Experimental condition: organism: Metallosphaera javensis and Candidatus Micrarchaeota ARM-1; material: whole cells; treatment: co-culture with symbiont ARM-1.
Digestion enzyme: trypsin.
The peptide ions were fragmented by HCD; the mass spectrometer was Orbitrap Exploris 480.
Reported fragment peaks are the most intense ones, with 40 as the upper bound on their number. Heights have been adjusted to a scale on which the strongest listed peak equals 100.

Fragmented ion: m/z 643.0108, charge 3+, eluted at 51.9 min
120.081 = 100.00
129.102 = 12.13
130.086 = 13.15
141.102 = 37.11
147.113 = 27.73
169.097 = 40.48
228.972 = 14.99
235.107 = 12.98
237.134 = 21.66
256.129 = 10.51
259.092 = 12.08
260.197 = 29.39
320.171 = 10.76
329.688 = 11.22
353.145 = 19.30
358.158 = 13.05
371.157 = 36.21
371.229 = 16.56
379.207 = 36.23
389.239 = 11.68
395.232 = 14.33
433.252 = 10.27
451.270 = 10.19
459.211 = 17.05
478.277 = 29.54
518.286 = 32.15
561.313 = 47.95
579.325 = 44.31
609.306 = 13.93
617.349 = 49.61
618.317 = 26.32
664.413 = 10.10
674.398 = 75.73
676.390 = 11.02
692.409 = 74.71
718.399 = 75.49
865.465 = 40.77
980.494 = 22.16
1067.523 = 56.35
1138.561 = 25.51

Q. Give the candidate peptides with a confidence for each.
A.
* LQHVTIPASDFTVEEIK (99%)

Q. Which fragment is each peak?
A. {"120.081": "imm(F)", "129.102": "y1-H2O", "130.086": "y1-NH3", "141.102": "PA-CO internal", "147.113": "y1", "169.097": "PA internal", "237.134": "HV internal", "256.129": "PAS internal", "259.092": "EE internal", "260.197": "y2", "358.158": "VEE internal", "371.157": "PASD internal", "371.229": "y3-H2O", "379.207": "b3", "389.239": "y3", "395.232": "b7++", "459.211": "TVEE internal", "478.277": "b4", "518.286": "y4", "561.313": "b5-H2O", "579.325": "b5", "609.306": "y11-H2O++", "617.349": "y5", "618.317": "y11++", "664.413": "a6", "674.398": "b6-H2O", "692.409": "b6", "718.399": "y6", "865.465": "y7", "980.494": "y8", "1067.523": "y9", "1138.561": "y10"}

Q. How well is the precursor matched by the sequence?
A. We calculate m/z 643.0106, so the error is +0.4 ppm.

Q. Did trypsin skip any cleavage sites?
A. It has none.

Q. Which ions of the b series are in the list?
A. b3, b4, b5, b6 and b7.

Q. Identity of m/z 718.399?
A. The peak at m/z 718.399 comes from y6, that is, the last 6 residues (TVEEIK), charge 1+.